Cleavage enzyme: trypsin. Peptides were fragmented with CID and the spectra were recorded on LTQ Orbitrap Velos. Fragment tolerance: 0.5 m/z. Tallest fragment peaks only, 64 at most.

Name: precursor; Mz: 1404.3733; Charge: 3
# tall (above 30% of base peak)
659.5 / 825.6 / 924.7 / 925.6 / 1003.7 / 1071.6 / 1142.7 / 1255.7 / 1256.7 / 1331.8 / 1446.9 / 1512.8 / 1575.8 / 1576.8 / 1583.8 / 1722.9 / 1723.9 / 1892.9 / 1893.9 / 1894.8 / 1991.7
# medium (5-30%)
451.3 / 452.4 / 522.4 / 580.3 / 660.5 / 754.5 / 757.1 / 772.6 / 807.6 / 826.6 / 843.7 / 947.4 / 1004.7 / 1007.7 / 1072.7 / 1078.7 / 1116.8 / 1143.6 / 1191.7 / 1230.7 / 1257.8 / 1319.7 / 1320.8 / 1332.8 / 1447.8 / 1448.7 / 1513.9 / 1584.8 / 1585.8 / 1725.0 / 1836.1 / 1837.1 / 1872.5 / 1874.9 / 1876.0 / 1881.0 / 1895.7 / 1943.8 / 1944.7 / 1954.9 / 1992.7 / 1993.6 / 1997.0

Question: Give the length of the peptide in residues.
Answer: Residues: 32.

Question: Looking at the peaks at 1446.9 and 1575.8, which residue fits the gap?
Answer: Subtraction gives 128.9, which matches the residue mass of glutamate (E) (129.0).

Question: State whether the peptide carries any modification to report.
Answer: Yes, record an iTRAQ 8-plex tag on the N-terminus, oxidation on M7, carbamidomethylation on C13, carbamidomethylation on C27 and an iTRAQ 8-plex tag on K32.

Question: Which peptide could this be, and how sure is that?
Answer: (itraq8)-FQSSAVM(ox)ALQEAC(cam)EAYLVGLFEDTNLC(cam)AIHAK(itraq8) (very high, 99%)

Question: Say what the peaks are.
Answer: y1 (451.3), y2 (522.4), y3 (659.5), y4 (772.6), y6 (1003.7), y7 (1116.8), y8 (1230.7), y9 (1331.8), y10 (1446.9), y11 (1575.8), y12 (1722.9), y13 (1836.1), y14 (1892.9), b2 (580.3), b6 (924.7), b7 (1071.6), b8 (1142.7), b9 (1255.7), b11 (1512.8), b12 (1583.8), b15 (1943.8), b4 or y4-H2O (754.5), y17 3+ or b11 2+ (757.1), b5 or y5-H2O (825.6), y3 iso1 (660.5), b6 iso1 (925.6), y6 iso1 (1004.7), b7 iso1 (1072.7), b8 iso1 (1143.6), b9 iso1 (1256.7), y9 iso1 (1332.8), y10 iso1 (1447.8), b11 iso1 (1513.9), y11 iso1 (1576.8), b12 iso1 (1584.8), y12 iso1 (1723.9), y13 iso1 (1837.1), y14 iso1 (1893.9), b15 iso1 (1944.7)

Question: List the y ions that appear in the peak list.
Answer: y1, y2, y3, y4, y6, y7, y8, y9, y10, y11, y12, y13 and y14.